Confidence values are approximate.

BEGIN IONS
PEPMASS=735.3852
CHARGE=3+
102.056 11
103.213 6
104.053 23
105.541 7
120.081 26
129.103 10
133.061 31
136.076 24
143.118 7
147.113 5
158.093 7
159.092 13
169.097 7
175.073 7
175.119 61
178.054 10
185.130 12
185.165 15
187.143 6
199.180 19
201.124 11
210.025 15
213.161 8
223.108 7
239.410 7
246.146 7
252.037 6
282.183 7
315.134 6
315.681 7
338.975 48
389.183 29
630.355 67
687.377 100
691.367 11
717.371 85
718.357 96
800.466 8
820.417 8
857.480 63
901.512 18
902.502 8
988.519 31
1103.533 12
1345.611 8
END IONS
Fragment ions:
175.12 y1+
630.36 y6+
315.68 y6++
687.38 y7+
800.47 y8+
857.48 y9+
988.52 y10+
185.13 b2+
820.42 b9+
1103.53 b12+
158.09 y1-NH3+
169.10 int PA
104.05 immonium M
136.08 immonium Y
ID: IASYASAGVDPAIMGIGPVSATR [good, 90%]
Formula: C96H158N26O31S
Calculated monoisotopic mass: 2203.1307 Da
Precursor error: +1.4 ppm
Bonds covered: 9 of 22
Order not fixed by the main ion series: I1-A2, S3-V9, D10-A12, P18-T22

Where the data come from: The enzyme used for digestion was trypsin. The experiment used Orbitrap Fusion as its mass spectrometer. Multiply charged fragments may be listed at their singly charged m/z, since the data were charge-deconvoluted.